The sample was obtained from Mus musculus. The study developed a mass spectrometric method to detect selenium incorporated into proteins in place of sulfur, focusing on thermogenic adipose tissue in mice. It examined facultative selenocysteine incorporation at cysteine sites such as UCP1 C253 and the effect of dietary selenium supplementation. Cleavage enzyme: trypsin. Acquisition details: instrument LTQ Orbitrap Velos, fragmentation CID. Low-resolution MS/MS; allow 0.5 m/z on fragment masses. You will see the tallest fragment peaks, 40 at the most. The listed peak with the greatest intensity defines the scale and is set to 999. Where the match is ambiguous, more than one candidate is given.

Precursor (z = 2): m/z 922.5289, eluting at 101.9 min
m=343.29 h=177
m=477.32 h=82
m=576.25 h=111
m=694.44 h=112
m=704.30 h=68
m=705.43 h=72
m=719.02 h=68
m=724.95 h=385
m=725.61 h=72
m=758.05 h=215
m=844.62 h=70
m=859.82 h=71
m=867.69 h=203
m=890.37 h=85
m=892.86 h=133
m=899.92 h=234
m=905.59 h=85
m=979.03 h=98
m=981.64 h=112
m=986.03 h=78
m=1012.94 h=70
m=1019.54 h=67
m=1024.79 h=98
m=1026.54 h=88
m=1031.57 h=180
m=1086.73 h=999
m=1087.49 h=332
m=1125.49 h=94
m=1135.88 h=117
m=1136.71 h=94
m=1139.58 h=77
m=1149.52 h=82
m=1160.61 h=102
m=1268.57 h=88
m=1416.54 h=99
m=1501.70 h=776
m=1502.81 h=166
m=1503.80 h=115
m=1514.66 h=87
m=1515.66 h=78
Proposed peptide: (tmt)-LPLMEC(nem)VQVTK(tmt) (99%)
Mass error: +4.3 ppm
Share of listed intensity explained: 28%
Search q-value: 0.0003
Annotation:
y10	1501.70
y6	1031.57
b1	343.29
y10 iso1	1502.81
y3	576.25
y7	1160.61
b8	1268.57
y2	477.32
y4	704.30